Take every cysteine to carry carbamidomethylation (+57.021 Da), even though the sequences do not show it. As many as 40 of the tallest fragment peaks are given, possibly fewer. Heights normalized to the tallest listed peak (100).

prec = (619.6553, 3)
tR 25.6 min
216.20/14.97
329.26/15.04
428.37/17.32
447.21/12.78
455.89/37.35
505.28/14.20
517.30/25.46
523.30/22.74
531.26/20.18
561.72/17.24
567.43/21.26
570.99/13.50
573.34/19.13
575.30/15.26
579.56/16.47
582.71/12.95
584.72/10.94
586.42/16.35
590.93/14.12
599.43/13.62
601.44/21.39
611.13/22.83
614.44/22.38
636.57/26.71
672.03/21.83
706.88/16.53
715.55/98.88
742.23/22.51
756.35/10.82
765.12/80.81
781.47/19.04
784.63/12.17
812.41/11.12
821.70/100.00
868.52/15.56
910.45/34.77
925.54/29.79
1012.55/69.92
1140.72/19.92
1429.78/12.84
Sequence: SKLVSAMQSGSYTVKDR
P(correct): 99%
Molecular formula: C78H133N23O27S
Monoisotopic mass: 1855.9462 Da
Neutral mass: 1855.944 Da
Order not fixed by the main ion series: Y12-T13, V14-K15, D16-R17
What each peak is:
| m/z | ion |
|---|---|
| 216.20 | b2 |
| 329.26 | b3 |
| 428.37 | b4 |
| 517.30 | y4 |
| 523.30 | b15^3 |
| 561.72 | b16^3 or y10-H2O^2 |
| 570.99 | y10^2 |
| 586.42 | b6 |
| 590.93 | y16^3 |
| 601.44 | y5-NH3 |
| 636.57 | y11^2 |
| 672.03 | y12^2 |
| 715.55 | y13^2 |
| 765.12 | y14^2 |
| 781.47 | y6 |
| 784.63 | b15^2 |
| 821.70 | y15^2 |
| 868.52 | y7 |
| 925.54 | y8 |
| 1012.55 | y9 |
| 1140.72 | y10 |
| 1429.78 | y13 |

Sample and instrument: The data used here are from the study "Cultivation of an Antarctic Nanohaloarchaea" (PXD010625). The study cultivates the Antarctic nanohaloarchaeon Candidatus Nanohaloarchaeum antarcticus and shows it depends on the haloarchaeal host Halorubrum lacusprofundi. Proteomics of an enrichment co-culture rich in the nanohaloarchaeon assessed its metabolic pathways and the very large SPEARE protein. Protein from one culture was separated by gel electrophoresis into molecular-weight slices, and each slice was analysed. Recorded for this sample: run type: fraction series; organism: Candidatus Nanohaloarchaeum antarcticus with Halorubrum lacusprofundi (enrichment co-culture); material: cells (whole cell protein extract); extract: SDS-PAGE gel slice, in-gel trypsin digest; fraction: gel slice 175-315 kDa. Cleaved with trypsin. Instrument = Orbitrap Fusion Lumos. Low-resolution MS/MS; allow 0.5 m/z on fragment masses.